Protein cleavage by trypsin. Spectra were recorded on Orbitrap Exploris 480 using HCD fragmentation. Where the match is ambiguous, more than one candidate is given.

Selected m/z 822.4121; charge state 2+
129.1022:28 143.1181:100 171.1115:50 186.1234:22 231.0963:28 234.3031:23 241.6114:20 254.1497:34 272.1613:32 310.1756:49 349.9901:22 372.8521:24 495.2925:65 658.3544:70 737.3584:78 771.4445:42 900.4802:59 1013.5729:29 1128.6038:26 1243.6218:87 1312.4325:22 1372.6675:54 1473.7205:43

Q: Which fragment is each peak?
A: 310.1756: y2, 495.2925: y4, 658.3544: y5, 771.4445: y6, 900.4802: y7, 1013.5729: y8, 1128.6038: y9, 1243.6218: y10, 1372.6675: y11, 1473.7205: y12, 737.3584: y12++, 171.1115: b2, 272.1613: b3, 129.1022: y1-H2O, 254.1497: b3-H2O, 143.1181: a2, 186.1234: internal-GK, 231.0963: internal-TE

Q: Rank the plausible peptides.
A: GLTEDDLELYGKYK, 99%

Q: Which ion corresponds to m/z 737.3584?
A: The annotation at m/z 737.3584 is y12++, which stands for the last 12 residues (TEDDLELYGKYK), charge 2+.

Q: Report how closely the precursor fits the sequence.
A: Error in ppm: +0.4 (calculated m/z 822.4118).

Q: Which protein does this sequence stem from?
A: Formate--tetrahydrofolate ligase (fhs, A0A4P9C900), residues 26 to 39.

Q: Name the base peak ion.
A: Ion a2 is the peak at m/z 143.1181: the first 2 residues (GL), charge 1+, minus CO.